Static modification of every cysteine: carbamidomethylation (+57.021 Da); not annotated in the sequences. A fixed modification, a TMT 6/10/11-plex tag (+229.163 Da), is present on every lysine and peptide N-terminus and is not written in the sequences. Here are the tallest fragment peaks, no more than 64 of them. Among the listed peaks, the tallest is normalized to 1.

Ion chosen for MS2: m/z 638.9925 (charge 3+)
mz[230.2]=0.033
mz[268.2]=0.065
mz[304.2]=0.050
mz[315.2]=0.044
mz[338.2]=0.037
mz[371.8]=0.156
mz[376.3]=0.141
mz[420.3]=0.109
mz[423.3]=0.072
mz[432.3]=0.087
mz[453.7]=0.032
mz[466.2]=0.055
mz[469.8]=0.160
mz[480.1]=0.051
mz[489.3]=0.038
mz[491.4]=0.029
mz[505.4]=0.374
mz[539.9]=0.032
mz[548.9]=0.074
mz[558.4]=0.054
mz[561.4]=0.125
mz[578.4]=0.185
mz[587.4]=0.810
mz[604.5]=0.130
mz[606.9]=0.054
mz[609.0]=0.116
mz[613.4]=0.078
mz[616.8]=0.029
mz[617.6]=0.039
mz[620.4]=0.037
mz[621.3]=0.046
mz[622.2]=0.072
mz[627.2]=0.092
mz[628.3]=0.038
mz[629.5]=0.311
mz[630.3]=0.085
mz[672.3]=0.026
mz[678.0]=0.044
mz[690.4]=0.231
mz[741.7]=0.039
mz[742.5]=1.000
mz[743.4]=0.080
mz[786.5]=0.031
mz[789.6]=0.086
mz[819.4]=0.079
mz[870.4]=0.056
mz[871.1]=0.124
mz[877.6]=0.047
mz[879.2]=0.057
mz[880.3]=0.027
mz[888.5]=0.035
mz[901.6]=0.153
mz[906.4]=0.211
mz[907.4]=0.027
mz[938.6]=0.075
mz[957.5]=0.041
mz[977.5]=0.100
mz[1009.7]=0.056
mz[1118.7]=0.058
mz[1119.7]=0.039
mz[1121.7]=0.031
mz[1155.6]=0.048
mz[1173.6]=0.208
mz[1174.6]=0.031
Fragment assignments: 304.2 y2 +ER | 432.3 y3 +Q | 561.4 y4 +E | 690.4 y5 +E | 819.4 y6 +E | 906.4 y7 +S | 453.7 y7 2+ | 977.5 y8 +A | 489.3 y8 2+ | 1173.6 y10 +PV | 587.4 y10 2+ | 558.4 b3 +AEQ | 629.5 b4 +A | 371.8 b5 2+ +L | 420.3 b6 2+ +P | 938.6 b7 +V | 469.8 b7 2+ | 1009.7 b8 +A | 505.4 b8 2+ | 548.9 b9 2+ +S | 613.4 b10 2+ +E | 678.0 b11 2+ +E | 871.1 b14 2+ +EQE | 1155.6 y10-H2O | 578.4 y10-H2O 2+ | 539.9 b9-H2O 2+ | 604.5 b10-H2O 2+ | 742.5 b5 or b12 2+ | 630.3 b4 M+1 | 907.4 y7 M+1 | 1174.6 y10 M+1
Match: AEQALPVASEEEQER 99%
PTMs: only the fixed ones
Explained intensity: 73%
Backbone bonds with an ion: 12 of 14
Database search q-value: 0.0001
Order not fixed by the main ion series: A1-Q3

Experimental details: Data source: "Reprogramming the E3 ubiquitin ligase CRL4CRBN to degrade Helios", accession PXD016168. Sample from Homo sapiens. Sample conditions: run type: fraction series; strain: Jurkat; material: cells; health: T-cell acute lymphoblastic leukemia cell line; time: 4 hours; tmt channels: vehicle (DMSO) x3, ALV1 1 µM, ALV2 1 µM; fraction: 11. Digestion: trypsin. MS2 spectra: CID, acquired on Orbitrap Fusion Lumos. Expect fragment mass errors of up to 0.5 m/z.